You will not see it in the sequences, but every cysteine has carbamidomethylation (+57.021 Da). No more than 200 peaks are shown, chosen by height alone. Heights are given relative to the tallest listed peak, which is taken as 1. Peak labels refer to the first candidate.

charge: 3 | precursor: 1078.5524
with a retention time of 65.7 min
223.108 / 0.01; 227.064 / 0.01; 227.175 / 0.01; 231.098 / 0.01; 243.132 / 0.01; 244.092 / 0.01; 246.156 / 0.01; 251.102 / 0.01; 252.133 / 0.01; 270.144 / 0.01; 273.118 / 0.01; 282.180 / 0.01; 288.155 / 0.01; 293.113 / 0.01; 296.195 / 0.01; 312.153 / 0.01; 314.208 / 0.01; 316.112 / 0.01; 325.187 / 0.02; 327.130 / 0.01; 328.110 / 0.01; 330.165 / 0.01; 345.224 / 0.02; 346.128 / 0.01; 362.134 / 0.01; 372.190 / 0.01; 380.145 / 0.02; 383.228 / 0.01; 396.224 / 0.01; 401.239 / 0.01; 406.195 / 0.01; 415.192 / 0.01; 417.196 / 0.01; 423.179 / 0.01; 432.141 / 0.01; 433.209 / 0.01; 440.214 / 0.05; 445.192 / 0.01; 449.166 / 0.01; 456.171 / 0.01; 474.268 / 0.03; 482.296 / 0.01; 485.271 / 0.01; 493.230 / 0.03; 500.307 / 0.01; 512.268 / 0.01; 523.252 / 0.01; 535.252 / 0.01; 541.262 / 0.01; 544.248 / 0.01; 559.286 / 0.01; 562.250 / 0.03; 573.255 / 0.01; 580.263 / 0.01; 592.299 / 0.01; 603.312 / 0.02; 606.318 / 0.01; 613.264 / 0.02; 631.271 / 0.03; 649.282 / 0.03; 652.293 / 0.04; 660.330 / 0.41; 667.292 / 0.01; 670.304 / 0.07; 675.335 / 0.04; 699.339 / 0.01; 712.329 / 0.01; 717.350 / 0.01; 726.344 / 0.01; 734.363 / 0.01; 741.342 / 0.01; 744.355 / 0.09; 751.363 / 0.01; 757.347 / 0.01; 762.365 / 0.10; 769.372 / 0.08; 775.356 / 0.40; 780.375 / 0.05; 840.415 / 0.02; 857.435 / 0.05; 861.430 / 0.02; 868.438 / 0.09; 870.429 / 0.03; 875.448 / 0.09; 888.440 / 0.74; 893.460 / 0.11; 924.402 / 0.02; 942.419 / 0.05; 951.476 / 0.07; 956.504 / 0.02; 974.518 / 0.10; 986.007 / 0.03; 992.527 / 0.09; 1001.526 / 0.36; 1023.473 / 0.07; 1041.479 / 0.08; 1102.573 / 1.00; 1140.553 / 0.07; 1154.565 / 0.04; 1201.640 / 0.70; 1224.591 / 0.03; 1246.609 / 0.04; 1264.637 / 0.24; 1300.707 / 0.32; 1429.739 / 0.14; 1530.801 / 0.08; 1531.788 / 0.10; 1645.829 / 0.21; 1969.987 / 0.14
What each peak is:
* 246.156 = y2 +AR
* 345.224 = y3 +V
* 474.268 = y4 +E
* 603.312 = y5 +E
* 660.330 = y6 +G
* 775.356 = y7 +D
* 888.440 = y8 +I
* 1001.526 = y9 +L
* 1102.573 = y10 +T
* 1201.640 = y11 +V
* 1300.707 = y12 +V
* 1429.739 = y13 +E
* 1530.801 = y14 +T
* 1645.829 = y15 +D
* 1969.987 = y18 +PVQ
* 251.102 = b2 +SY
* 380.145 = b3 +E
* 493.230 = b4 +L
* 580.263 = b5 +S
* 667.292 = b6 +S
* 780.375 = b7 +L
* 893.460 = b8 +L
* 992.527 = b9 +V
* 1264.637 = b12 +SNA
* 757.347 = y7-H2O
* 870.429 = y8-H2O
* 362.134 = b3-H2O
* 562.250 = b5-H2O
* 649.282 = b6-H2O
* 762.365 = b7-H2O
* 875.448 = b8-H2O
* 974.518 = b9-H2O
* 223.108 = a2
* 227.175 = LL internal
* 231.098 = TE internal
* 243.132 = EL internal
* 244.092 = QD internal
* 270.144 = LSS-H2O internal
* 273.118 = SNA internal
* 288.155 = LSS internal
* 293.113 = YE internal
* 296.195 = SLL-H2O internal
* 312.153 = ELS-H2O internal
* 314.208 = SLL internal
* 316.112 = GEE internal
* 325.187 = PVQ internal
* 330.165 = ELS internal
* 372.190 = VSNA internal
* 396.224 = APVQ internal
* 401.239 = LSSL internal
* 406.195 = YEL internal
* 417.196 = ELSS internal
* 440.214 = PVQD internal
* 445.192 = DTEV internal
* 541.262 = PVQDT internal
* 670.304 = PVQDTE internal
Leading candidate: SYELSSLLVSNAPVQDTEVVTLIDGEEVAR
Probability correct: 0.99
Elemental formula: C140H229N35O52; Calculated mass: 3232.6351 Da; Explained intensity: 82%; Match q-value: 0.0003; Protein: Secreted 5'-nucleotidase (CMN_01095, A0AAI8ZHI1); Residues: 576-605; Neutral mass: 3232.635 Da; Residues the ladder does not order: S1-Y2, S10-A12, P13-Q15, A29-R30

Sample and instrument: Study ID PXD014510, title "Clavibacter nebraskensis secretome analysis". Organism of origin: Clavibacter nebraskensis NCPPB 2581. Secretomes of a highly aggressive and a weakly aggressive Clavibacter nebraskensis strain were compared after growth in host (corn) and non-host (tomato) xylem sap. The design crosses two strains with two xylem sap media, with biological replicates, analysed by bottom-up proteomics. Conditions of this sample: material: bacterial secretome; strain: DOAB232 (weakly aggressive); medium: tomato xylem sap (non-host). Protease: trypsin. These spectra were measured on Q Exactive.